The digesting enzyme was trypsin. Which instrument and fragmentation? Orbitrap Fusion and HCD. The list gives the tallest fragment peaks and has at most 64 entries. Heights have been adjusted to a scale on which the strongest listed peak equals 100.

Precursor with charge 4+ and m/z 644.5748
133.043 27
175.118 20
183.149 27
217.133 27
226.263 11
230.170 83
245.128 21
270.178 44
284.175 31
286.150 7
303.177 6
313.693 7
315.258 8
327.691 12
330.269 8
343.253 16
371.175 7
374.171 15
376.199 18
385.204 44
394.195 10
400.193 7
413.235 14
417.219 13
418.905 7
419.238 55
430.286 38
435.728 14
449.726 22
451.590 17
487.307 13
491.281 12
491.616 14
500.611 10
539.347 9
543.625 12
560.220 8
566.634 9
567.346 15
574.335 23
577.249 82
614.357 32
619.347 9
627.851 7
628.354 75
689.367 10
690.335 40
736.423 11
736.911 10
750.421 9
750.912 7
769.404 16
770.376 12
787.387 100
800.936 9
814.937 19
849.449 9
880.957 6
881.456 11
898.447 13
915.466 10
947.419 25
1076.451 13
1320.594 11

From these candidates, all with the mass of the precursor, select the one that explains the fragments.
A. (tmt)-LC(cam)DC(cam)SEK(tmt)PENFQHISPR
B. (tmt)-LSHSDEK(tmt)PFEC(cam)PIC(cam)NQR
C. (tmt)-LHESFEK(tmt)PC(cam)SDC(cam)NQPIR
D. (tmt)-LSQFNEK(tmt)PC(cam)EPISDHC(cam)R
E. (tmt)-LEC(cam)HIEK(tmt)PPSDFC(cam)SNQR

(tmt)-LSHSDEK(tmt)PFEC(cam)PIC(cam)NQR, listed as B. Matched fragment ions of the b and y series: 2 for A, 26 for B, 4 for C, 3 for D and 5 for E.

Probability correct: 99%
Peak assignments: y1 +R 175.118 | y2 +Q 303.177 | y3 +N 417.219 | y4 +C(cam) 577.249 | y5 +I 690.335 | y6 +P 787.387 | y6^2 394.195 | y7 +C(cam) 947.419 | y8 +E 1076.451 | y10 +PF 1320.594 | b1 +(tmt)-L 343.253 | b2 +S 430.286 | b3 +H 567.346 | b3^2 284.175 | b4^2 +S 327.691 | b5 +D 769.404 | b5^2 385.204 | b6 +E 898.447 | b6^2 449.726 | b7^2 +K(tmt) 628.354 | b7^3 419.238 | b8^3 +P 451.590 | b9^2 +F 750.421 | b9^3 500.611 | b10^2 +E 814.937 | b10^3 543.625 | y2-NH3 286.150 | y3-NH3 400.193 | y4-NH3 560.220 | b5-H2O^2 376.199 | b7-H2O^2 619.347 | a1 315.258 | a3 539.347 | int(PF-CO) 217.133 | int(PF) 245.128 | int(C(cam)PI) 371.175 | int(PFE) 374.171 | int(EK(tmt)) 487.307 | int(SDEK(tmt)) 689.367 | C(cam) immonium 133.043 | whole tag 230.170